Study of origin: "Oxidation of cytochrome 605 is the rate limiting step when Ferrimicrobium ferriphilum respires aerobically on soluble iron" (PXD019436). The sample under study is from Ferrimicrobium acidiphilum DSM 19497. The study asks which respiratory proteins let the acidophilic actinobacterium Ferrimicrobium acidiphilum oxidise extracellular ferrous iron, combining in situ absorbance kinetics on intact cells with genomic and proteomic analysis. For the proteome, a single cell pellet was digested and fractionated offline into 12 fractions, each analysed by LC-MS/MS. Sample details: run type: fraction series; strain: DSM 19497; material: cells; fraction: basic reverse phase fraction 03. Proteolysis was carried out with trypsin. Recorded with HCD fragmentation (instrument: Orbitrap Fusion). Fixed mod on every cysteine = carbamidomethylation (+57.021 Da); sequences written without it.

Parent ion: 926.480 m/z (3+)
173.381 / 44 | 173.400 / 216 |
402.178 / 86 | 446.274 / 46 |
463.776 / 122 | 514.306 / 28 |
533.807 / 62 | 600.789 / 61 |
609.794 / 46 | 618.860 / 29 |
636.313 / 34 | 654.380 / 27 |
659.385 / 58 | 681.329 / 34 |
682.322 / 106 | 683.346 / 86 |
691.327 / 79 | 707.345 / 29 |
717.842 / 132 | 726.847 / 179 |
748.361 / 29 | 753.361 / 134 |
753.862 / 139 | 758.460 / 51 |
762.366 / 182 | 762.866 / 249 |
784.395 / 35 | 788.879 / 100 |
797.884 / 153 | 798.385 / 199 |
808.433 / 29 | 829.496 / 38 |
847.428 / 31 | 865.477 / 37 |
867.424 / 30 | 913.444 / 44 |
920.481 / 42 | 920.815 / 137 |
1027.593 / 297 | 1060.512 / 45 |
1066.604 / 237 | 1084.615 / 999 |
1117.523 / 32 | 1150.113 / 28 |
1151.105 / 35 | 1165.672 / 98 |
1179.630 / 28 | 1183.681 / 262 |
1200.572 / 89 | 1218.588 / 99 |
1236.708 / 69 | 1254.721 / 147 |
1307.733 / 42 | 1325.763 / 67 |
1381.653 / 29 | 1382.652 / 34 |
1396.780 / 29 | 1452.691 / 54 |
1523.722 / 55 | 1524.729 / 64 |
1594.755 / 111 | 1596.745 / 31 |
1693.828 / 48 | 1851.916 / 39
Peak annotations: y4 446.274, y6 659.385, y7 758.460, y8 829.496, y9++ 463.776, y10 1027.593, y10++ 514.306, y11 1084.615, y12 1183.681, y13 1254.721, y14 1325.763, y15 1396.780, b3 402.178, b6 683.346, b7 784.395, b8 913.444, b9 1060.512, b10 1117.523, b11 1218.588, b11++ 609.794, b12 1381.653, b12++ 691.327, b13 1452.691, b13++ 726.847, b14 1523.722, b14++ 762.366, b15 1594.755, b15++ 797.884, b16 1693.828, b16++ 847.428, b18 1851.916, y11-H2O 1066.604, y11-H2O++ 533.807, y12-H2O 1165.672, y13-H2O 1236.708, y13-H2O++ 618.860, y14-H2O 1307.733, y14-H2O++ 654.380, y24-H2O++ 1179.630, b11-H2O 1200.572, b11-H2O++ 600.789, b12-H2O++ 682.322, b13-H2O++ 717.842, b14-H2O++ 753.361, b14-NH3++ 753.862, b15-H2O++ 788.879, b17-NH3++ 867.424, prec-H2O+++ 920.481, prec-NH3+++ 920.815, b14++ M+1 762.866, b15++ M+1 798.385, b12 M+1 1382.652, b14 M+1 1524.729
Sequences that fit:
1. TYHPAITQ[+0.9840]FGTYAAAVGTPAVNVGLTR - very high, 98%
Modified residues: deamidation on Q8
Molecular formula: C126H193N33O38
Bond coverage: 18 of 26
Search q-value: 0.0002
From protein: Cytochrome c-type biogenesis protein CcmF (ccmF, A0A0D8FSX0)
Position in protein: 560-586
Taxon: Ferrimicrobium acidiphilum
Measured neutral mass: 2776.418 Da
Residues whose order the peaks leave open: T1-H3, P4-I6, N22-V23, G24-R27